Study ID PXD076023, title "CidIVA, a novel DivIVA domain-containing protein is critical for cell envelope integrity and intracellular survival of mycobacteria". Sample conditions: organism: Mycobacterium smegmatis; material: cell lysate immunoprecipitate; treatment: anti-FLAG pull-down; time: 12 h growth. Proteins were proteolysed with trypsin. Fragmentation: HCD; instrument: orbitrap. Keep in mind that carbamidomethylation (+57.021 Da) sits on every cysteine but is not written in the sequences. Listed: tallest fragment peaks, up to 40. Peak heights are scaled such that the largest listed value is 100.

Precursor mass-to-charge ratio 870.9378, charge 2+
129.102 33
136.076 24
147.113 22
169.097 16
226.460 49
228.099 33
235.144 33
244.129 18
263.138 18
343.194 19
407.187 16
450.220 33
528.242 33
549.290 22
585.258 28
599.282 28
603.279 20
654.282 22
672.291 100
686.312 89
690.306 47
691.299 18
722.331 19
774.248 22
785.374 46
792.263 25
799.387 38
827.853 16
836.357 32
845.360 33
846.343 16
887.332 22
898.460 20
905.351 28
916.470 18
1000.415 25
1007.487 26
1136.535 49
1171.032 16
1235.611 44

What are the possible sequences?
VYSGVVESGSQVVN(deam)STK
Confidence: probable, 90%
Also possible: none in contention

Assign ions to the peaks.
y1+ (147.113) | y4+ (450.220) | y5+ (549.290) | y10+ (1007.487) | y11+ (1136.535) | y12+ (1235.611) | b2+ (263.138) | b4+ (407.187) | y1-H2O+ (129.102) | a2+ (235.144) | int. SGV (244.129) | int. SGVV (343.194) | imm(Y) (136.076)